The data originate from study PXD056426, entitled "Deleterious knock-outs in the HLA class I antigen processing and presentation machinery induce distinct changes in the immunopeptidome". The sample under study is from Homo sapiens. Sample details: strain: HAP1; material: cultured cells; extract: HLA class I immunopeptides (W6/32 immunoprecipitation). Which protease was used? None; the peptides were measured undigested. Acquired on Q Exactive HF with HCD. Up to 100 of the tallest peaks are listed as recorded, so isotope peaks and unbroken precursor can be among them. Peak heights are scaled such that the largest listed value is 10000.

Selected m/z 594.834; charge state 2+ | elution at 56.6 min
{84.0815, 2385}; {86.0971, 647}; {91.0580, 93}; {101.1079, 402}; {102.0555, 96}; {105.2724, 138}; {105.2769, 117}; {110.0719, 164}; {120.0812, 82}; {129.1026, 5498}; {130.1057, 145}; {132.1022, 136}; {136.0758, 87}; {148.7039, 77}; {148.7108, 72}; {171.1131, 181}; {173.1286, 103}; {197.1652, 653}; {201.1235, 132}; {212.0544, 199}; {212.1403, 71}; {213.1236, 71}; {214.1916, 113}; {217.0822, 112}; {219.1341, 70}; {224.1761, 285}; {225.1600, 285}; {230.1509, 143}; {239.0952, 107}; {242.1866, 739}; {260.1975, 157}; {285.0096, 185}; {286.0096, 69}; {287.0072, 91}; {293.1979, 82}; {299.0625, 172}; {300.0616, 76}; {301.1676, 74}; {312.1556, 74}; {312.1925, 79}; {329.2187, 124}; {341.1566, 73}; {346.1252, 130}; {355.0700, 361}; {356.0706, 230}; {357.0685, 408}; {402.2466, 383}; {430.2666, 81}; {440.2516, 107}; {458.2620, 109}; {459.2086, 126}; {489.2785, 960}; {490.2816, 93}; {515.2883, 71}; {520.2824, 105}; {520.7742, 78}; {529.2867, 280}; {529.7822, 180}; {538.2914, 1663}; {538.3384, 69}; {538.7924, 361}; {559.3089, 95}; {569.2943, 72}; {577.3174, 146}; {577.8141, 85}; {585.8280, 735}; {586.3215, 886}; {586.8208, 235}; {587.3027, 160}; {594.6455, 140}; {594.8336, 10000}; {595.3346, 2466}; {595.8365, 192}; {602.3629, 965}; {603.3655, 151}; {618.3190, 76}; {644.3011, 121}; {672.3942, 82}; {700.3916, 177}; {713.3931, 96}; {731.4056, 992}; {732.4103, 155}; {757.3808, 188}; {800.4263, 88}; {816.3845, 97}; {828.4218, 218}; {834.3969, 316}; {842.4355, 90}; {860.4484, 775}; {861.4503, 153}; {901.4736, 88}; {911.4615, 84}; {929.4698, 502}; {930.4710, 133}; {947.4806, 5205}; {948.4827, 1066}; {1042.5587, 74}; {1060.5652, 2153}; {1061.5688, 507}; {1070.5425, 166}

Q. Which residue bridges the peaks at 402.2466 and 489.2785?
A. The match is serine (S): gap 87.0319, residue mass 87.0320.

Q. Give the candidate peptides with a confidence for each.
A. KLSEELSGGRL [firm]

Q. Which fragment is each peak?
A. y1 = 132.1022; y4 = 402.2466; y5 = 489.2785; y6 = 602.3629; y7 = 731.4056; y8 = 860.4484; y9 = 947.4806; y10 = 1060.5652; b2 = 242.1866; b3 = 329.2187; b4 = 458.2620; b5 = 587.3027; b6 = 700.3916; b10++ = 529.2867; y7-H2O = 713.3931; y8-H2O = 842.4355; y9-H2O = 929.4698; y10-H2O = 1042.5587; b2-H2O = 224.1761; b2-NH3 = 225.1600; b3-NH3 = 312.1925; b4-H2O = 440.2516; b5-H2O = 569.2943; b10-H2O++ = 520.2824; b10-NH3++ = 520.7742; a1 = 101.1079; a2 = 214.1916; a4 = 430.2666; a5 = 559.3089; a6 = 672.3942; precursor-H2O++ = 585.8280; precursor-NH3++ = 586.3215; precursor++ = 594.8336; int(LS-CO) = 173.1286; int(LS) = 201.1235; int(SE) = 217.0822; int(SEE) = 346.1252; int(LSEE) = 459.2086; immonium K-NH3 = 84.0815; immonium L/I = 86.0971; immonium E = 102.0555; y5 isotope = 490.2816; precursor-NH3++ isotope = 586.8208; precursor++ isotope = 595.3346; precursor++ 2nd isotope = 595.8365; y6 isotope = 603.3655; y7 isotope = 732.4103; y8 isotope = 861.4503; y9-H2O isotope = 930.4710; y9 isotope = 948.4827; y10 isotope = 1061.5688